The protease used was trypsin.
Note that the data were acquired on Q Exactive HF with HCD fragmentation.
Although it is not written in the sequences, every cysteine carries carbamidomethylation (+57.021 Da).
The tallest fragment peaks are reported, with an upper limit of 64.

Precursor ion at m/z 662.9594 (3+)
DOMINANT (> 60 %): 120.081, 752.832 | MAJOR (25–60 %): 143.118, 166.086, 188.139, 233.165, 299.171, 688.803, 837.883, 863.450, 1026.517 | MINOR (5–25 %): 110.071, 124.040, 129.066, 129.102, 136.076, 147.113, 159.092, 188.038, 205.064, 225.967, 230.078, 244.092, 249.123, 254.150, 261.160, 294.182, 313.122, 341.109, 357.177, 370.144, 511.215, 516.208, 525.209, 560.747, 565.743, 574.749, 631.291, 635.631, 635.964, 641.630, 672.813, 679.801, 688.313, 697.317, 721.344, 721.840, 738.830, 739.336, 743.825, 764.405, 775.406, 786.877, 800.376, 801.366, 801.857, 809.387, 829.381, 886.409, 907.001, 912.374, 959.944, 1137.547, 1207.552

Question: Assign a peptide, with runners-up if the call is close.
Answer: EGSSHNWNHVIDQIGM(+15.99)F
Confidence: fairly high, 90%

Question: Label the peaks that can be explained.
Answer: [(120.081, "Imm-F"), (752.832, "b13 2+"), (688.803, "b12 2+"), (299.171, "QIG internal"), (166.086, "y1"), (837.883, "b15 2+"), (110.071, "Imm-H"), (525.209, "b9 2+"), (574.749, "b10 2+"), (743.825, "b13-H2O 2+"), (205.064, "GM(+15.99) internal"), (313.122, "y2"), (679.801, "b12-H2O 2+"), (516.208, "b9-H2O 2+"), (829.381, "b15-NH3 2+"), (631.291, "b11 2+"), (244.092, "DQ internal"), (641.630, "prec-CH4SO 3+"), (370.144, "y3"), (159.092, "Imm-W"), (357.177, "IDQ internal"), (249.123, "y2-CH4SO"), (800.376, "b14-H2O 2+"), (565.743, "b10-H2O 2+")]

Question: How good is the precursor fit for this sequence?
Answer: The calculated value is m/z 662.9636, and the resulting error is -6.4 ppm.

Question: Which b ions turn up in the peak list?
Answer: b9, b10, b11, b12, b13 and b15.

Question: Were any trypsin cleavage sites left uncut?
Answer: Missed cleavages: none.